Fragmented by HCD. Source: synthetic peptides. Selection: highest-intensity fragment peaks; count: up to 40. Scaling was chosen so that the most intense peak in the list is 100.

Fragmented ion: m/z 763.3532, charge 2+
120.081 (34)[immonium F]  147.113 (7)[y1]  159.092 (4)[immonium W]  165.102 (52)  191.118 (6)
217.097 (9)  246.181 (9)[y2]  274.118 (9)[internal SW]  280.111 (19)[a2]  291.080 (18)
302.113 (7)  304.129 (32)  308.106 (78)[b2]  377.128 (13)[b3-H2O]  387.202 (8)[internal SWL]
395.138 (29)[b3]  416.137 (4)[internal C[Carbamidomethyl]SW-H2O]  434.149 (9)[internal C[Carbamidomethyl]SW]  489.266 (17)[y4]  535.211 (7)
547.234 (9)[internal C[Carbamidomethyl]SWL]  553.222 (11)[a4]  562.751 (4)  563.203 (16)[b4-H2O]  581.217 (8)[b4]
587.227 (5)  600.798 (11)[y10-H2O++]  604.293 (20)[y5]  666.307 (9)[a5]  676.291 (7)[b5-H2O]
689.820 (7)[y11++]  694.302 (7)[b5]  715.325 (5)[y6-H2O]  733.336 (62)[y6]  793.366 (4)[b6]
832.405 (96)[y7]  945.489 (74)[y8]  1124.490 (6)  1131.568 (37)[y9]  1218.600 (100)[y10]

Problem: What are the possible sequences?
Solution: {"FC[Carbamidomethyl]SWLVEDNEVK": "99%"}

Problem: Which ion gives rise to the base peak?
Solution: The signal at m/z 1218.600 is annotated y10: the last 10 residues (SWLVEDNEVK), charge 1+.